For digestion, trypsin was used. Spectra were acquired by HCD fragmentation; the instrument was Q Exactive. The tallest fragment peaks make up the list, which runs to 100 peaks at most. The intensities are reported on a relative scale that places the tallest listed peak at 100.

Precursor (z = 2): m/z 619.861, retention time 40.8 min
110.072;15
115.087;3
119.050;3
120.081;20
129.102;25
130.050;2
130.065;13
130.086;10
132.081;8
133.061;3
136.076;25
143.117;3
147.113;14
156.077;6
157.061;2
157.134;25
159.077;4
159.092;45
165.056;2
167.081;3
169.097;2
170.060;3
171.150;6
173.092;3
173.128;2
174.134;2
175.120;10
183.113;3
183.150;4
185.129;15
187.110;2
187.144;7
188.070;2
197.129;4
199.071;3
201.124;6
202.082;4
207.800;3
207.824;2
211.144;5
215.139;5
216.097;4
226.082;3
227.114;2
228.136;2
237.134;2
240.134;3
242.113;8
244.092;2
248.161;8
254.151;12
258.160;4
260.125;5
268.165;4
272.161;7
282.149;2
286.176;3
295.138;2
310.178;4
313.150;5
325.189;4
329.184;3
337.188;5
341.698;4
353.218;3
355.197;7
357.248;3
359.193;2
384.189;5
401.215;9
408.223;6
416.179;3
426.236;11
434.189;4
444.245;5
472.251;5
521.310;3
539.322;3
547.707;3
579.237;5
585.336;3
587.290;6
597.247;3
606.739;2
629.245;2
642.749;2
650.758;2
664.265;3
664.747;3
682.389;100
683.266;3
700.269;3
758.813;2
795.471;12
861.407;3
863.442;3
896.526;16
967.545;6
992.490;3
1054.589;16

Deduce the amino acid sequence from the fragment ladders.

The precursor's neutral mass is 1237.707 Da, given m/z 619.861 and charge 2+.

The y series goes from the C-terminus, and its starting value is water plus a proton (19.018):
y1 175.120: +156.102 = R
y3 401.215: +226.095 = possibly E + P
y4 472.251: +71.036 = A
y5 585.336: +113.085 = L/I
y6 682.389: +97.053 = P
y7 795.471: +113.082 = L/I
y8 896.526: +101.055 = T
y10 1054.589: +158.063 = possibly A + S, or G + T
Delta mass, final y ion to intact peptide (MH+): 184.13 = possibly A + L/I

The b series goes from the N-terminus, and its starting value is a proton (1.007):
b2 185.129: +184.122 = possibly A + L/I
b3 272.161: +87.032 = S
b5 444.245: +172.084 = possibly A + T

b 272.161 plus y 896.526 differs from the neutral mass plus two protons by 71.03 = A

Together the steps give [184.122]SATLPLA[226.095]R, with each open stretch written as its mass. L is written for L/I.

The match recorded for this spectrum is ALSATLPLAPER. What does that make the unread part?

The gap of 184.122 is AL, calculated 184.121.
The gap of 226.095 is PE, calculated 226.095.
Its calculated mass is 1237.703 Da, and the precursor gives 1237.707.

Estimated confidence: 0.99
Fragment ions:
682.389: y6
157.134: a2
896.526: y8
1054.589: y10
185.129: b2
795.471: y7
254.151: b3-H2O
426.236: b5-H2O
175.120: y1
401.215: y3
242.113: internal SAT-H2O
272.161: b3
260.125: internal SAT
384.189: y3-NH3
444.245: b5
472.251: y4
268.165: internal ATL-H2O
341.698: y6^2+
325.189: b4-H2O
286.176: internal ATL
539.322: b6-H2O
585.336: y5